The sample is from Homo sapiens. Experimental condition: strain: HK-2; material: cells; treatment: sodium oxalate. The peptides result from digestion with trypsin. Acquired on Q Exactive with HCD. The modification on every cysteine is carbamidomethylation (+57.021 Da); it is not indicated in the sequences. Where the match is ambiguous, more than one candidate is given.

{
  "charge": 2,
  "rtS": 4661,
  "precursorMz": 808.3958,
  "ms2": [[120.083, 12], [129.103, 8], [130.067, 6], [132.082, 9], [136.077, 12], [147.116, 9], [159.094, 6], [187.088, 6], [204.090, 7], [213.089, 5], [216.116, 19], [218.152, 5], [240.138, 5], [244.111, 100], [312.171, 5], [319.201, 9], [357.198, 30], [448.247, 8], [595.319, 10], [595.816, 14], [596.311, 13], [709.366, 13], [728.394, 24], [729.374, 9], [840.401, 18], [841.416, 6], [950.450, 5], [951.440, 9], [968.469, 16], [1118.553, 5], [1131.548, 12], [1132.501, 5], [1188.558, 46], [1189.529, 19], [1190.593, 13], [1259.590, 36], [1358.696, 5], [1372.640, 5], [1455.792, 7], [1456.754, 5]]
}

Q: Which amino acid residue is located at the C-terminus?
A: Lysine (K)

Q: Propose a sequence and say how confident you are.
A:
#1 GWLAGYQMNFETAK (confidence 99%)

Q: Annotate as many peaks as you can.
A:
- 147.116: y1+ +K
- 218.152: y2+ +A
- 319.201: y3+ +T
- 448.247: y4+ +E
- 595.319: y5+ +F
- 709.366: y6+ +N
- 840.401: y7+ +M
- 968.469: y8+ +Q
- 1188.558: y10+ +GY
- 1259.590: y11+ +A
- 244.111: b2+ +GW
- 357.198: b3+ +L
- 129.103: y1-H2O+
- 950.450: y8-H2O+
- 951.440: y8-NH3+
- 216.116: a2+
- 120.083: F immonium
- 136.077: Y immonium
- 159.094: W immonium